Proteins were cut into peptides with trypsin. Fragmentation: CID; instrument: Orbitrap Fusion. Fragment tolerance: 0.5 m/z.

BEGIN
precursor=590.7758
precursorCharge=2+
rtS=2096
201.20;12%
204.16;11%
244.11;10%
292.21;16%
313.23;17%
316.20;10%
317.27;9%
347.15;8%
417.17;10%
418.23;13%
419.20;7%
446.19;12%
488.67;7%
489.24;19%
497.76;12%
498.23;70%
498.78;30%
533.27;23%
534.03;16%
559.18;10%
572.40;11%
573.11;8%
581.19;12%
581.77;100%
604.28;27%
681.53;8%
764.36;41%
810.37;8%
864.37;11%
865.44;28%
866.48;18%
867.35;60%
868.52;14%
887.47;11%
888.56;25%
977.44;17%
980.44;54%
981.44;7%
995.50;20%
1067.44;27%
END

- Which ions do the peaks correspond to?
  * 204.16 = y2 +GK
* 317.27 = y3 +I
* 446.19 = y4 +E
* 533.27 = y5 +S
* 604.28 = y6 +A
* 764.36 = y7 +C(cam)
* 865.44 = y8 +T
* 980.44 = y9 +D
* 1067.44 = y10 +S
* 201.20 = b2 +LS
* 316.20 = b3 +D
* 417.17 = b4 +T
* 864.37 = b8
* 977.44 = b9 +I
* 559.18 = b5-18
* 581.77 = precursor-18^2
* 866.48 = y8 13C
* 981.44 = y9 13C

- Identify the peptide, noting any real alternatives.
  #1 LSDTC(cam)ASEIGK - 0.99

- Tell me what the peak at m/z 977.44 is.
  The peak at m/z 977.44 comes from b9, that is, the first 9 residues (LSDTCASEI), charge 1+.

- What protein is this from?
  Uncharacterized protein (AB1Y20_004045, A0AB34J6F5), residues 175 to 185.